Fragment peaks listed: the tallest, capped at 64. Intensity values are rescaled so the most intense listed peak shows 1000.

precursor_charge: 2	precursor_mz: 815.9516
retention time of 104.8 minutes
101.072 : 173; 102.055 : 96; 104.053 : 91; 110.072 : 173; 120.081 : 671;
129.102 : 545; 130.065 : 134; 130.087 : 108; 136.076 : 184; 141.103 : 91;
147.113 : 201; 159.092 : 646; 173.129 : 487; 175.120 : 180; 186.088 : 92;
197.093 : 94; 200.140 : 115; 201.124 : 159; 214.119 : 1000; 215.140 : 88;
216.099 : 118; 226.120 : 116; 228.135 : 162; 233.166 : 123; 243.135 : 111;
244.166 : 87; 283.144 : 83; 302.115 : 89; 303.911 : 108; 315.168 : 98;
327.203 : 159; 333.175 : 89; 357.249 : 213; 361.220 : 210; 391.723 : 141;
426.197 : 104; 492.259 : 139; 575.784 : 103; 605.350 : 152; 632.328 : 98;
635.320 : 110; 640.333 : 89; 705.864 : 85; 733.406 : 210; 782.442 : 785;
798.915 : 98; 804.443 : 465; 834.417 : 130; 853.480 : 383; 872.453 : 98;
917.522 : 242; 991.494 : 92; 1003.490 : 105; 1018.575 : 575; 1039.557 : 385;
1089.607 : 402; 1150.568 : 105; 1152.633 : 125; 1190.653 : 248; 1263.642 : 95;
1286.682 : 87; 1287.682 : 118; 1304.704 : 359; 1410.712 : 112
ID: VNINTATLAQLMSVR (prob. 0.99)
Molecular formula: C69H123N21O22S; Monoisotopic mass: 1629.8872 Da; Precursor mass error: +0.9 ppm; Intensity explained: 37%; Protein match: Endonuclease/exonuclease/phosphatase family domain-containing protein 1 (Eepd1, Q3TGW2); Species: Mus musculus
Fragment matches:
Q immonium 101.072
M immonium 104.053
y1 175.120
b2-NH3 197.093
b2 214.119
b3 327.203
y3 361.220
y4 492.259
y5 605.350
y6 733.406
y7 804.443
y8 917.522
y9 1018.575
y10 1089.607
y11 1190.653
y12-H2O 1286.682
y12-NH3 1287.682
y12 1304.704

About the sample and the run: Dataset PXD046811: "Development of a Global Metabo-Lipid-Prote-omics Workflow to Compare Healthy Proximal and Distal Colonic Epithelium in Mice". The specimen is from Mus musculus. Experimental condition: genotype: wild type; health: healthy. Proteolysis: trypsin. The instrument in this experiment was Q Exactive HF-X; ions were fragmented by HCD.